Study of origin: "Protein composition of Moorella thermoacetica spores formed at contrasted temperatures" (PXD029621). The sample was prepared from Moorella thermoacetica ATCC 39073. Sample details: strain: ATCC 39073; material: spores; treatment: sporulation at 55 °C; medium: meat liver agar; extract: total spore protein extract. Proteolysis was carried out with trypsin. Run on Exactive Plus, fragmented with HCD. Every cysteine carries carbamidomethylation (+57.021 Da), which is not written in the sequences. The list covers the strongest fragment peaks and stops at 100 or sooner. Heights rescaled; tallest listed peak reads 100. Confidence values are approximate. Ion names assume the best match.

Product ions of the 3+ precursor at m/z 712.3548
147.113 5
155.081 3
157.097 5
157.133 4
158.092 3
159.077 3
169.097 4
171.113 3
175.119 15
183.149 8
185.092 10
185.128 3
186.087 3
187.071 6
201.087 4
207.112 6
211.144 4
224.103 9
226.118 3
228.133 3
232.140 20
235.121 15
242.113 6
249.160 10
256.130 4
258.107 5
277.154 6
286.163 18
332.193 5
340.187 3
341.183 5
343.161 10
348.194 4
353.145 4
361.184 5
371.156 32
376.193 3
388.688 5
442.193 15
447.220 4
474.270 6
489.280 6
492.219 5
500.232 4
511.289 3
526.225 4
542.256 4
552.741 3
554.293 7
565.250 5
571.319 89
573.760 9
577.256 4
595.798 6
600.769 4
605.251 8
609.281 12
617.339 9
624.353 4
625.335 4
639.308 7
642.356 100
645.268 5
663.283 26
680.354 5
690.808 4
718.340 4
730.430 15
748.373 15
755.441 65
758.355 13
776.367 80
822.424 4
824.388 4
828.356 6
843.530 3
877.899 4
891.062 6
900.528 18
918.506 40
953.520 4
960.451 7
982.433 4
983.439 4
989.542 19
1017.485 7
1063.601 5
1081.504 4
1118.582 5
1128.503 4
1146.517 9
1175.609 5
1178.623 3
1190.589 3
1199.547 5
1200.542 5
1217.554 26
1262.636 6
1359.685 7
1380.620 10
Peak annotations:
175.119: y1 +R
232.140: y2 +G
361.184: y3 +E
474.270: y4 +L
571.319: y5 +P
286.163: y5++
642.356: y6 +A
755.441: y7 +I
918.506: y8 +Y
989.542: y9 +A
1118.582: y10 +E
1175.609: y11 +G
1262.636: y12 +S
1359.685: y13 +P
680.354: y13++
822.424: y16++ +GNL
235.121: b2 +HP
492.219: b5 +GEA
663.283: b7 +GN
776.367: b8 +L
388.688: b8++
960.451: b10 +PS
1017.485: b11 +G
1146.517: b12 +E
573.760: b12++
1217.554: b13 +A
609.281: b13++
1380.620: b14 +Y
690.808: b14++
158.092: y1-NH3
554.293: y5-NH3
277.154: y5-H2O++
624.353: y6-H2O
625.335: y6-NH3
645.268: b7-H2O
758.355: b8-H2O
500.232: b11-H2O++
1128.503: b12-H2O
565.250: b12-NH3++
1199.547: b13-H2O
600.769: b13-NH3++
748.373: a8
155.081: PG internal
157.097: PS-CO internal
157.133: IA-CO internal
159.077: GE-CO internal
169.097: AP internal
183.149: LP-CO internal
185.092: PS internal
185.128: IA internal
187.071: GE internal
201.087: EA internal
211.144: LP internal
224.103: PSG-H2O internal
228.133: NL internal
242.113: PSG internal
258.107: GEA internal
340.187: PLE internal
348.194: AYI internal
371.156: PSGE internal
442.193: PSGEA internal
526.225: PGEAGN internal
1200.542: b13-H2O iso1
Top candidate: HPGEAGNLPSGEAYIAPLEGR
Est. probability: 0.99
Mods: none
Formula: C93H143N27O31
Calculated monoisotopic mass: 2134.0443 Da
Error: -0.8 ppm
Observed mass: 2134.043 Da